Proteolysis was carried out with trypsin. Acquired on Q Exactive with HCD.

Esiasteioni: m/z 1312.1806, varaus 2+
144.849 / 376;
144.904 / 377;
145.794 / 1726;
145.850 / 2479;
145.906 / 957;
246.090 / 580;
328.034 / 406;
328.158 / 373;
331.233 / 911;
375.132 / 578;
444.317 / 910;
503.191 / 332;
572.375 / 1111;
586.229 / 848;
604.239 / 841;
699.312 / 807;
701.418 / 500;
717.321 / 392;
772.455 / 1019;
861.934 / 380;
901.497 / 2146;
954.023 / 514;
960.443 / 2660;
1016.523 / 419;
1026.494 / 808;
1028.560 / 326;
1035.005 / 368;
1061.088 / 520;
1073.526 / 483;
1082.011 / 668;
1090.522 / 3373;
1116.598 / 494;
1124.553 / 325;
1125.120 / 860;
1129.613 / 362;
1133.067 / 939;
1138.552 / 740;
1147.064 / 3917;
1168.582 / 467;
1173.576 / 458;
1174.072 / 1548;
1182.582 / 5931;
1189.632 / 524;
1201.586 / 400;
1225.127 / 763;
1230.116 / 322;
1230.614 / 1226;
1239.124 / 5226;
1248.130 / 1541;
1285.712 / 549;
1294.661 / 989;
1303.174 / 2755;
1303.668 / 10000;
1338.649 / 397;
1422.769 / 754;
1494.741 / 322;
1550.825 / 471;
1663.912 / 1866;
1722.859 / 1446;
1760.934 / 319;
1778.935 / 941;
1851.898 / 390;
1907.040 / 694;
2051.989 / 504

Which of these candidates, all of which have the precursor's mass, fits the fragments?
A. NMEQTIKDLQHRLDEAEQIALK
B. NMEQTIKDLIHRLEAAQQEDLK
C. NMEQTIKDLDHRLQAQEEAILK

The answer is A.

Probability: 99%
Fragment annotation: 246.090 -> b(2)+, 331.233 -> y(3)+, 375.132 -> b(3)+, 444.317 -> y(4)+, 503.191 -> b(4)+, 572.375 -> y(5)+, 586.229 -> b(5)-H2O+, 604.239 -> b(5)+, 699.312 -> b(6)-H2O+, 701.418 -> y(6)+, 717.321 -> b(6)+, 772.455 -> y(7)+, 861.934 -> b(14)++, 901.497 -> y(8)+, 954.023 -> y(16)++, 960.443 -> b(8)+, 1016.523 -> y(9)+, 1026.494 -> b(17)++, 1061.088 -> y(18)++, 1073.526 -> b(9)+, 1082.011 -> b(18)-NH3++, 1090.522 -> b(18)++, 1116.598 -> y(19)-NH3++, 1125.120 -> y(19)++, 1129.613 -> y(10)+, 1138.552 -> b(19)-NH3++, 1147.064 -> b(19)++, 1173.576 -> b(20)-H2O++, 1174.072 -> b(20)-NH3++, 1182.582 -> b(20)++, 1189.632 -> y(20)++, 1201.586 -> b(10)+, 1230.116 -> b(21)-H2O++, 1230.614 -> b(21)-NH3++, 1239.124 -> b(21)++, 1285.712 -> y(11)+, 1303.174 -> p-H2O++, 1303.668 -> p-NH3++, 1338.649 -> b(11)+, 1422.769 -> y(12)+, 1494.741 -> b(12)+, 1550.825 -> y(13)+, 1663.912 -> y(14)+, 1722.859 -> b(14)+, 1760.934 -> y(15)-H2O+, 1778.935 -> y(15)+, 1851.898 -> b(15)+, 1907.040 -> y(16)+, 2051.989 -> b(17)+